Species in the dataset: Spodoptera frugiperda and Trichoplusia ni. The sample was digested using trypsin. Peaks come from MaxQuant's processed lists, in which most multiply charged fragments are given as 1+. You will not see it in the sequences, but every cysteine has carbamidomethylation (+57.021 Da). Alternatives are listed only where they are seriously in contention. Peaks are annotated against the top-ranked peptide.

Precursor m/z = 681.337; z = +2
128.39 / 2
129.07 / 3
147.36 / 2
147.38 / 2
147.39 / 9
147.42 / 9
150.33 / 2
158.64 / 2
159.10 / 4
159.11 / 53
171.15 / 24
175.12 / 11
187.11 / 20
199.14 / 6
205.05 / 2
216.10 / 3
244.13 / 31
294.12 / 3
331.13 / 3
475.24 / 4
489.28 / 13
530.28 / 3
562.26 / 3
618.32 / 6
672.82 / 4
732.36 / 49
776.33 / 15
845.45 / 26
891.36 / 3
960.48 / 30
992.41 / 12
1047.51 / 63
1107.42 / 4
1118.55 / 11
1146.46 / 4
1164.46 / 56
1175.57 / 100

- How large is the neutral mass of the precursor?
  The value is 1360.659 Da, the product of (m/z − 1.00728) and 2.

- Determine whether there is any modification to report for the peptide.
  No, nothing to report.

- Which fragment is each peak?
  175.12 y1; 489.28 y4; 618.32 y5; 732.36 y6; 845.45 y7; 960.48 y8; 1047.51 y9; 1118.55 y10; 1175.57 y11; 187.11 b2; 244.13 b3; 159.11 a2; 672.82 parent-NH3++; 129.07 internal GA; 216.10 internal GAS; 331.13 internal NES

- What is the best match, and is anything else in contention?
  SVGASDINESNIR
Estimated confidence: almost certain, 99%

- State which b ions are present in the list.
  b2 and b3.

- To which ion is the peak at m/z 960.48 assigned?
  At m/z 960.48 the ion is y8, which denotes the last 8 residues (DINESNIR), charge 1+.

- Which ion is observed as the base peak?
  At m/z 1175.57 the ion is y11, which denotes the last 11 residues (GASDINESNIR), charge 1+.

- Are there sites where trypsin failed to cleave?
  None.